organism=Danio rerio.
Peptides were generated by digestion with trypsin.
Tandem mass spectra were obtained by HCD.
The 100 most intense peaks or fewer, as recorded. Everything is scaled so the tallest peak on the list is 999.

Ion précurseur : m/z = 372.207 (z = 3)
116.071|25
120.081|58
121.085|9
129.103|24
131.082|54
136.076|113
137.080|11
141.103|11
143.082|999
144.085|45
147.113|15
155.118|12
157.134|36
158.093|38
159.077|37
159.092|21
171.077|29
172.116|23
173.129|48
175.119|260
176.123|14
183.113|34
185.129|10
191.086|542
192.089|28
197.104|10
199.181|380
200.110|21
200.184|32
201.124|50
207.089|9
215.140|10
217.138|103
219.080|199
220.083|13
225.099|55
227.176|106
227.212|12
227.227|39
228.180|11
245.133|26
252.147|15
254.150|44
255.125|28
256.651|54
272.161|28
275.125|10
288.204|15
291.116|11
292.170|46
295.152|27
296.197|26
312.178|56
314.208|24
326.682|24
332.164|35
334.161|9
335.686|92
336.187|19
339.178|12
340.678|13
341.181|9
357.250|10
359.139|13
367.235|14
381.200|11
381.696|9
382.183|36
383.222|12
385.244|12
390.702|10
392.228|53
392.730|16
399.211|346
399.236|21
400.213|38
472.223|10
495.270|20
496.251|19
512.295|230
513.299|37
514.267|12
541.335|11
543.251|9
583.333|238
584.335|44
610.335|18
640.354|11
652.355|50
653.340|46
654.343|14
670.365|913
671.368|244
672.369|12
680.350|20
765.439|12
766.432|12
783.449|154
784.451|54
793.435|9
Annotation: 175.12 y1, 312.18 y2, 399.21 y3, 200.11 y3(2+), 512.30 y4, 256.65 y4(2+), 583.33 y5, 292.17 y5(2+), 670.37 y6, 335.69 y6(2+), 783.45 y7, 392.23 y7(2+), 219.08 b2, 332.16 b3, 158.09 y1-NH3, 295.15 y2-NH3, 381.20 y3-H2O, 382.18 y3-NH3, 495.27 y4-NH3, 652.36 y6-H2O, 653.34 y6-NH3, 326.68 y6-H2O(2+), 765.44 y7-H2O, 383.22 y7-H2O(2+), 514.27 b5-H2O, 191.09 a2, 131.08 int. SA-CO, 157.13 int. AI-CO, 159.08 int. SA, 173.13 int. LS-CO, 183.11 int. LS-H2O, 185.13 int. AI, 197.10 int. SH-CO, 199.18 int. LL-CO, 201.12 int. LS, 207.09 int. SH-H2O, 217.14 int. ML-CO, 225.10 int. SH, 227.18 int. LL, 245.13 int. ML, 254.15 int. LSA-H2O, 272.16 int. LSA, 296.20 int. LLS-H2O, 314.21 int. LLS, 385.24 int. LLSA, 176.12 y1 iso1, 192.09 a2 iso1, 200.18 int. LL-CO iso1, 220.08 b2 iso1, 228.18 int. LL iso1, 336.19 y6(2+) iso1, 392.73 y7(2+) iso1, 400.21 y3 iso1, 513.30 y4 iso1, 584.34 y5 iso1, 654.34 y6-NH3 iso1, 671.37 y6 iso1, 672.37 y6 iso2, 784.45 y7 iso1
Candidates:
1. SMLLSAISHR, probability 0.99
Modifications: none | Theoretical neutral mass: 1113.5965 Da | Share of listed intensity explained: 75% | Precursor neutral mass: 1113.599 Da